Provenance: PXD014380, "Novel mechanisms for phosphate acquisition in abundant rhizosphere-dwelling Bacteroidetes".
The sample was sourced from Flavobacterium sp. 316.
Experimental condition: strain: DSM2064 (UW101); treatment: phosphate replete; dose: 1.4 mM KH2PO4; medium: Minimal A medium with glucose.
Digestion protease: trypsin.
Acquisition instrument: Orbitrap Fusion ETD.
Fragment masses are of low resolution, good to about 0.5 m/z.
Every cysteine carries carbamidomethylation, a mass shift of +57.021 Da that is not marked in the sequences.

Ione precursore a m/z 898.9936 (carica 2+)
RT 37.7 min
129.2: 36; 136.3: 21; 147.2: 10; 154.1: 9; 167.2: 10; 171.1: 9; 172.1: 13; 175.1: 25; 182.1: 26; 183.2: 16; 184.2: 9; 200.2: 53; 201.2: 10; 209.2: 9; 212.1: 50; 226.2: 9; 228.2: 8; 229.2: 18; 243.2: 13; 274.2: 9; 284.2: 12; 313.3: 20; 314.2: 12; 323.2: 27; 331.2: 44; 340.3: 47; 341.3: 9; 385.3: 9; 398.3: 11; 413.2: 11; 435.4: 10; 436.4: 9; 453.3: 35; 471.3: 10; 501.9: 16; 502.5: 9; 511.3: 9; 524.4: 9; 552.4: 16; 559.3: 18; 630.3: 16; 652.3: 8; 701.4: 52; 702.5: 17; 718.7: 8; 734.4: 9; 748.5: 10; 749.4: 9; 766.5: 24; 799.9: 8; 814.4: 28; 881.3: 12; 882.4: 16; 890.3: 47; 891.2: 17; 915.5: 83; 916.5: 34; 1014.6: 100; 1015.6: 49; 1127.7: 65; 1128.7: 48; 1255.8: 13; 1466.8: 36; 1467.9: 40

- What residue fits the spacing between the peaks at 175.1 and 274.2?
  The residue mass of valine (V) is 99.1, which matches the gap of 99.1.

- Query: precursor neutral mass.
  Result 1795.973 Da; calc: (m/z − 1.00728) × 2.

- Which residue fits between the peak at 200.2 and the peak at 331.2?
  The gap is 131.0, which matches methionine (M), residue mass 131.0.

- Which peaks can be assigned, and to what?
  {"a2+": 172.1, "y1+": 175.1, "b2-H2O+": 182.1, "b2+": 200.2, "y2+": 274.2, "b3-H2O+": 313.3, "b3+": 331.2, "y5+": 559.3, "y6+": 630.3, "b6-H2O+": 652.3, "y7+": 701.4, "y7+ isotope": 702.5, "b7-NH3+": 766.5, "y8+": 814.4, "precursor-H2O++": 890.3, "y9+": 915.5, "y9+ isotope": 916.5, "y10+": 1014.6, "y10+ isotope": 1015.6, "y11+": 1127.7, "y11+ isotope": 1128.7, "y12+": 1255.8, "y14+": 1466.8, "y14+ isotope": 1467.9}

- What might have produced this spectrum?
  QAMPNKLVTIAAGNNVR [high]

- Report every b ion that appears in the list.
  b2 and b3.